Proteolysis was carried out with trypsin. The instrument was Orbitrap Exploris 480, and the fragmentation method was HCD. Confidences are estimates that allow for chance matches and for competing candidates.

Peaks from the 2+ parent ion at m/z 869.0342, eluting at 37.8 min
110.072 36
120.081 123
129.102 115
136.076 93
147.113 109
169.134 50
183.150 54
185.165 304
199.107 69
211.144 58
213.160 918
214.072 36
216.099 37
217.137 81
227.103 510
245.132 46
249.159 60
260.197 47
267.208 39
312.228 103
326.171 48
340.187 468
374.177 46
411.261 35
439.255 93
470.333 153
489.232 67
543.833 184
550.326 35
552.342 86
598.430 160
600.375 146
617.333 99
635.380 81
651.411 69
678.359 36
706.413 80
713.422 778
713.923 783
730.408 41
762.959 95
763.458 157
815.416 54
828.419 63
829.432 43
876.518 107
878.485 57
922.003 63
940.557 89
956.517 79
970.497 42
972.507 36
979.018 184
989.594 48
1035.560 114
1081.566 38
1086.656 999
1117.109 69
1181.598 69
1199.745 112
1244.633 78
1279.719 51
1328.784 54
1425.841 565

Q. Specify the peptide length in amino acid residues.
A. The peptide is 15 residues long.

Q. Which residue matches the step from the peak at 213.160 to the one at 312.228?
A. Here the gap is 99.068, a match for valine (V) with its residue mass of 99.068.

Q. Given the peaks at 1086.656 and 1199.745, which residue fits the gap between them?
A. Measured gap 113.089 versus residue mass 113.084: a match to leucine or isoleucine (L/I).

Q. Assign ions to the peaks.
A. 147.113 is y1+ +K, 260.197 is y2+ +L, 470.333 is y4+ +PL, 598.430 is y5+ +K, 876.518 is y7+ +YD, 1086.656 is y9+ +PI, 543.833 is y9++, 1199.745 is y10+ +L, 600.375 is y10++, 1328.784 is y11+ +E, 1425.841 is y12+ +P, 713.422 is y12++, 762.959 is y13++ +V, 213.160 is b2+ +VL, 312.228 is b3+ +V, 651.411 is b6+ +PEL, 129.102 is y1-H2O+, 185.165 is a2+, 183.150 is internal LP-CO, 199.107 is internal PE-CO, 211.144 is internal LP, 227.103 is internal PE, 326.171 is internal VPE, 340.187 is internal PEL, 439.255 is internal LVPE, 489.232 is internal PIYD, 550.326 is internal PELPI, 617.333 is internal PIYDK, 136.076 is Y immonium, 713.923 is y12++ M+1, 763.458 is y13++ M+1

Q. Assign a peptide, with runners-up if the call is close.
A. VLVPELPIYDKPLLK
Match probability: 99%
Also possible: -